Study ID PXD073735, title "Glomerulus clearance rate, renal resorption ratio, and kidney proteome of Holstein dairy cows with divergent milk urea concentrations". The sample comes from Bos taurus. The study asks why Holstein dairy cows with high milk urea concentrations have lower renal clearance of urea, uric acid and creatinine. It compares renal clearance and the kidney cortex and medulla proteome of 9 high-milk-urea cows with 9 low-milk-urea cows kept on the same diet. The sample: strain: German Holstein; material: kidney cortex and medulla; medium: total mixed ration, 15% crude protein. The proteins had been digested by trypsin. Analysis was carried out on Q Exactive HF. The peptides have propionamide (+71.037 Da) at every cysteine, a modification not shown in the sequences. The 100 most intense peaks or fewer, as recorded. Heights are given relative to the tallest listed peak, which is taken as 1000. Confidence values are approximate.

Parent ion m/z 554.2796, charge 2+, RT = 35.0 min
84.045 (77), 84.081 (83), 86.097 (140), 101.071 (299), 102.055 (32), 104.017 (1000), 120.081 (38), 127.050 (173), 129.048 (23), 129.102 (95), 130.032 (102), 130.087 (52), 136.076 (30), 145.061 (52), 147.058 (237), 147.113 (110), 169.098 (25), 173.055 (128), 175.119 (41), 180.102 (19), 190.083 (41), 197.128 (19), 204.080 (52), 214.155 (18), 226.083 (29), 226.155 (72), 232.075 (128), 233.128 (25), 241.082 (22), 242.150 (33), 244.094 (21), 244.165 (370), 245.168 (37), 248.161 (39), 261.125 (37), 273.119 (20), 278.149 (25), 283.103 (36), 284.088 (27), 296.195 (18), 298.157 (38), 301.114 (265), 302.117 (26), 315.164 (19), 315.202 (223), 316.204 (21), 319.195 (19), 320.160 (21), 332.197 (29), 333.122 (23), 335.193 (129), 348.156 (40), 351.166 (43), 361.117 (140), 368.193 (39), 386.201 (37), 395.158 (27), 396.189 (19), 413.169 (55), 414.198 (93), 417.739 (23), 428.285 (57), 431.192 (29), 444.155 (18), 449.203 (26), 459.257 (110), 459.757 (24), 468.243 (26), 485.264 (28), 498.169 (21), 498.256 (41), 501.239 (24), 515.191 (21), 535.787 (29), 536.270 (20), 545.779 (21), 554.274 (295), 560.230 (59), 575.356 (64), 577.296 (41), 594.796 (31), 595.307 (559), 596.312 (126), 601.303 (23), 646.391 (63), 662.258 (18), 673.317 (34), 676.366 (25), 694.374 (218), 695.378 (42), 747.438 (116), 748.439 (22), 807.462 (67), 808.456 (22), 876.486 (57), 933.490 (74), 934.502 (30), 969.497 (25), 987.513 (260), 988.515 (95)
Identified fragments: 147.113: y(1) +K, 244.165: y(2) +P, 315.202: y(3) +A, 428.285: y(4) +I, 575.356: y(5) +F, 646.391: y(6) +A, 747.438: y(7) +T, 876.486: y(8) +E, 232.075: b(2) +CG, 361.117: b(3) +E, 129.102: y(1)-H2O, 130.087: y(1)-NH3, 226.155: y(2)-H2O, 444.155: b(4)-H2O, 515.191: b(5)-H2O, 662.258: b(6)-H2O, 147.058: a(1), 204.080: a(2), 333.122: a(3), 554.274: precursor++, 320.160: internal TAF, 332.197: internal AFI, 449.203: internal ETAF, 84.045: immonium E-H2O, 84.081: immonium K-NH3, 86.097: immonium L/I, 102.055: immonium E, 120.081: immonium F, 245.168: y(2) M+1, 316.204: y(3) M+1, 748.439: y(7) M+1
Potential peptides: {"CGETAFIAPK": 0.99}
Molecular formula: C49H78N12O15S; Monoisotopic mass: 1106.5430 Da; Precursor mass error: +1.5 ppm; Explained intensity: 34%; From protein: Phosphoribosylaminoimidazole carboxylase (PAICS, F1MN04); Protein positions: 563-572